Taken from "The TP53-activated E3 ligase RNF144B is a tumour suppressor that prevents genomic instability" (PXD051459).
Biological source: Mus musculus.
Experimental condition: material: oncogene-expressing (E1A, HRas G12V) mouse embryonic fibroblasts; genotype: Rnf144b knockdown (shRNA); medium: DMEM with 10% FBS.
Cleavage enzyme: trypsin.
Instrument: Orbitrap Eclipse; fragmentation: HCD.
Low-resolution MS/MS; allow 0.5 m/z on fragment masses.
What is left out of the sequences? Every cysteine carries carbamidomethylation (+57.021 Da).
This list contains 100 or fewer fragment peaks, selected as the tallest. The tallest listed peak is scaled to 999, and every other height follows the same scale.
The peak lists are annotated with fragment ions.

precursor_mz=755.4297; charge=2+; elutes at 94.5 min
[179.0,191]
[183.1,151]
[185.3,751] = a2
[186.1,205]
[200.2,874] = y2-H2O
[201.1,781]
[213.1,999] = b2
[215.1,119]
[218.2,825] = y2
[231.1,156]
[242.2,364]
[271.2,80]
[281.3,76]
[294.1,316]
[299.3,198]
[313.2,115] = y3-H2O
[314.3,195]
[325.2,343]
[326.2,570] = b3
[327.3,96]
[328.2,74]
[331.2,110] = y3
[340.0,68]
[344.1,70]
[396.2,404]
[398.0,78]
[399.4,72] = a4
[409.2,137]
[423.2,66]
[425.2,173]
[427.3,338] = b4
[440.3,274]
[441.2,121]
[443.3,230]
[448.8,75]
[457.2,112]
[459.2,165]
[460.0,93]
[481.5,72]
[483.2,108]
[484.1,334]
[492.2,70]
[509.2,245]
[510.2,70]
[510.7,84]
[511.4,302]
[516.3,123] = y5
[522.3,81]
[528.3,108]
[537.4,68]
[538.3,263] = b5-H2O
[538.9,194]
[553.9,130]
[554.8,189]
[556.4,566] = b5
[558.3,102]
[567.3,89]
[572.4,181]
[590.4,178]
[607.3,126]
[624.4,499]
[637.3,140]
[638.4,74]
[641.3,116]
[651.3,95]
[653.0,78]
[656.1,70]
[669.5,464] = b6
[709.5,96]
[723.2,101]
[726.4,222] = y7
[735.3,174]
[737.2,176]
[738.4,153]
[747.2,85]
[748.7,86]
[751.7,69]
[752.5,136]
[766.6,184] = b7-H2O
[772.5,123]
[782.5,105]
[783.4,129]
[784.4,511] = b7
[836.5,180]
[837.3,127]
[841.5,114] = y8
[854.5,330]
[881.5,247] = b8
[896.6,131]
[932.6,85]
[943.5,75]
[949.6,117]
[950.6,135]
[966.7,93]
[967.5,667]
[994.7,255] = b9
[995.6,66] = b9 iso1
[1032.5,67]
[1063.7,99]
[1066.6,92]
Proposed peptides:
1. VIITEIDPINALQA - 0.99
Mass error: -0.1 ppm
Share of listed intensity explained: 37%
Backbone bonds with an ion: 10 of 13
Cleavage: one end was not made by the enzyme